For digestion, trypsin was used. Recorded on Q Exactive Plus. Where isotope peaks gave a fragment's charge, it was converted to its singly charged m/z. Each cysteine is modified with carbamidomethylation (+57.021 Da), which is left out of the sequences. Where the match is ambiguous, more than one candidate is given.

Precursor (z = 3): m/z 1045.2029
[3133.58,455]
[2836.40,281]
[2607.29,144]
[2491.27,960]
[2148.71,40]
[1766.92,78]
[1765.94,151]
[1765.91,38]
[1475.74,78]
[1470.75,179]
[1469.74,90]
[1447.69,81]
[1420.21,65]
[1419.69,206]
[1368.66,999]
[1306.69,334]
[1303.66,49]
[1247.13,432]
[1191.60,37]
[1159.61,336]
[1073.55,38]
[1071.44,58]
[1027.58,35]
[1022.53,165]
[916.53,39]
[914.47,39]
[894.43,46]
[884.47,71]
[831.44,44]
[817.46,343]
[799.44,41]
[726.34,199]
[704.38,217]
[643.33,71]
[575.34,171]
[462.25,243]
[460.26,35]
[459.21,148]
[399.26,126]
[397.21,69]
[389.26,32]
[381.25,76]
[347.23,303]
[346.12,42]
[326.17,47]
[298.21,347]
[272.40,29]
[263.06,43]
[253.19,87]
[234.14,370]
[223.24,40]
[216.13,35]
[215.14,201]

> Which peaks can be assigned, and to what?
234.14 y2 +SK
347.23 y3 +L
462.25 y4 +D
575.34 y5 +I
704.38 y6 +E
817.46 y7 +I
916.53 y8 +V
1159.61 y10 +DQ
1306.69 y11 +F
1469.74 y12 +Y
799.44 y13++ +K
1765.94 y15 +PA
2491.27 y21
1303.66 y22++ +D
2836.40 y24 +TE
298.21 b3 +ALL
399.26 b4 +T
643.33 b6 +ED
1368.66 b12
914.47 b16++
216.13 y2-H2O
1027.58 y9-NH3
381.25 b4-H2O
1447.69 b13-H2O
3133.58 parent
215.14 internal LT
326.17 internal PEV
346.12 internal TED
459.21 internal LTED
460.26 internal PAKY
726.34 internal PEVERD

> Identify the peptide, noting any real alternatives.
ALLTEDPEVERDPAKYFDQVIEIDLSK (very high)

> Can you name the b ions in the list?
b3, b4, b6, b12 and b16.